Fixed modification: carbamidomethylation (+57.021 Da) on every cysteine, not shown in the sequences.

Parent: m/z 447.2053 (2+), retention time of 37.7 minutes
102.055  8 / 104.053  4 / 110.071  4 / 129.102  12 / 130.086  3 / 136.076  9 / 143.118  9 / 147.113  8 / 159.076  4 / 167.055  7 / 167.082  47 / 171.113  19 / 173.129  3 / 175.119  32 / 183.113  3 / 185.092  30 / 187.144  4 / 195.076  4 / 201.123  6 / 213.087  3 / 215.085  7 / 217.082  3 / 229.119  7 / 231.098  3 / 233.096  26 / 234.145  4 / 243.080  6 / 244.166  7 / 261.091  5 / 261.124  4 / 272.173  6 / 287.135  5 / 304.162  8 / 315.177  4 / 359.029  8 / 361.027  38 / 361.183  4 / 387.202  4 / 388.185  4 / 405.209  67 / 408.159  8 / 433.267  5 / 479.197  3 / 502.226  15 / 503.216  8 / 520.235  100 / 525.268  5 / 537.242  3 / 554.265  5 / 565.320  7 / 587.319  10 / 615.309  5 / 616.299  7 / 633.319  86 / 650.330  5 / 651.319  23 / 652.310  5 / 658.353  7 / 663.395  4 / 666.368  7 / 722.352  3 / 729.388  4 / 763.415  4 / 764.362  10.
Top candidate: EMLDTER (firm)
PTMs: none | Calculated mass: 892.3960 Da | Precursor error: +0.0 ppm | Explained intensity: 54% | Bonds covered: 6 of 6 | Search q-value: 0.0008 | Protein match: Uncharacterized protein (g.15525, A0A1B6F860)
Ions assigned: y4 = 520.235, y5 = 633.319, y3 = 405.209, y1 = 175.119, a2 = 233.096, y4-H2O = 502.226, y6 = 764.362, a1 = 102.055, y4-NH3 = 503.216, y2 = 304.162, internal-LD = 229.119, y5-NH3 = 616.299, internal-LD-CO = 201.123, b2-H2O = 243.080, y5-H2O = 615.309, b2 = 261.091, y2-NH3 = 287.135, y3-NH3 = 388.185, y3-H2O = 387.202, imm. M = 104.053, internal-TE = 231.098, internal-TE-H2O = 213.087, internal-DT = 217.082

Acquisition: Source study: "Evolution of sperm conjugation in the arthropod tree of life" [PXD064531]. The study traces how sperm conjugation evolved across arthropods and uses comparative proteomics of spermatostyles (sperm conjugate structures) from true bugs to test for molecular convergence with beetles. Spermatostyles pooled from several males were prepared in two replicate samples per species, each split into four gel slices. Proteins were cut into peptides with trypsin. Which instrument? Orbitrap Fusion Lumos.